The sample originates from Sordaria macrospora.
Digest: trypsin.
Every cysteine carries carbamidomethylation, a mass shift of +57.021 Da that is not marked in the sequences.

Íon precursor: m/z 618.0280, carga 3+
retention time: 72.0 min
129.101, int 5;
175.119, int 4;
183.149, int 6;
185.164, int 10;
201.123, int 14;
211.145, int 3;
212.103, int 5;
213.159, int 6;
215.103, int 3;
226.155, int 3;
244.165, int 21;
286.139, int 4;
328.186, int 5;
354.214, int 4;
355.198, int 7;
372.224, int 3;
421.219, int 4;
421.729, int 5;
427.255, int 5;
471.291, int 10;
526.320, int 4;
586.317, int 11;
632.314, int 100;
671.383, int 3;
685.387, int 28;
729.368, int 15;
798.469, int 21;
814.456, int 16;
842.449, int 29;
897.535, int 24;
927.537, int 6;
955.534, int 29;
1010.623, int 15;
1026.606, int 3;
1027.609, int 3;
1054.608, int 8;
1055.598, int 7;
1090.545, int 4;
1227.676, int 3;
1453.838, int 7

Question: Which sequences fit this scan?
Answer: RYTPNPLLVIVDVQPK
Conf.: 0.99

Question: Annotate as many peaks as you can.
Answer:
y1-H2O 129.101
int PL-CO 183.149
int LV-CO 185.164
int PL 211.145
int PN 212.103
int LV 213.159
int VD 215.103
y2-H2O 226.155
y2 244.165
int IVD 328.186
y3-H2O 354.214
y3-NH3 355.198
y3 372.224
b3 421.219
b7++ 421.729
int VIVD 427.255
y4 471.291
y5 586.317
b5 632.314
y6 685.387
b6 729.368
y7 798.469
a7 814.456
b7 842.449
y8 897.535
a8 927.537
b8 955.534
y9 1010.623
a9 1026.606
a9 iso1 1027.609
b9 1054.608

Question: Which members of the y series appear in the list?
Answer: y2, y3, y4, y5, y6, y7, y8 and y9.